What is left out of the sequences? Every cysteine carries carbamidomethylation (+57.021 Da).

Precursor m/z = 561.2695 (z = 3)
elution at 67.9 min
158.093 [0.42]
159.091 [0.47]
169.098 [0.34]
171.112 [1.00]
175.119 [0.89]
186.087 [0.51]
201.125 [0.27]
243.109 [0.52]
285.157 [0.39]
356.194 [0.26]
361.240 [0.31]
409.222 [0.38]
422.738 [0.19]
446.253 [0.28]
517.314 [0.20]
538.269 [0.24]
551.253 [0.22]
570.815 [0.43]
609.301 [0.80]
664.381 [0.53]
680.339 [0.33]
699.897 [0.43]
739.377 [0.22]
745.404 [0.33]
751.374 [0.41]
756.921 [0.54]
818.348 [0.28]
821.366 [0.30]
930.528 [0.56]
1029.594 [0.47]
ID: GM[+15.9949]NDRDLLAAAEYAR (confidence 99%)
PTMs: oxidation on M2
Formula: C69H112N22O25S
Precursor error: -1.4 ppm
Bond coverage: 8 of 14
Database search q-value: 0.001
Observed mass: 1680.787 Da
Stretches of unproven order: G1-M2, N3-L7, Y13-A14
Fragment ions:
m/z 175.119: y1
m/z 609.301: y5
m/z 158.093: y1-NH3
m/z 751.374: y7
m/z 409.222: y3
m/z 680.339: y6
m/z 818.348: b7
m/z 538.269: y4
m/z 739.377: y13^2

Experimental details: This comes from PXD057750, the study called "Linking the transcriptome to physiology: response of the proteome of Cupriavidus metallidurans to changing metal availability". Sample from Cupriavidus metallidurans CH34. Conditions of this sample: medium: Tris-buffered mineral salt medium with sodium gluconate. Proteolysis: trypsin. Measured on Orbitrap Exploris 480 (HCD).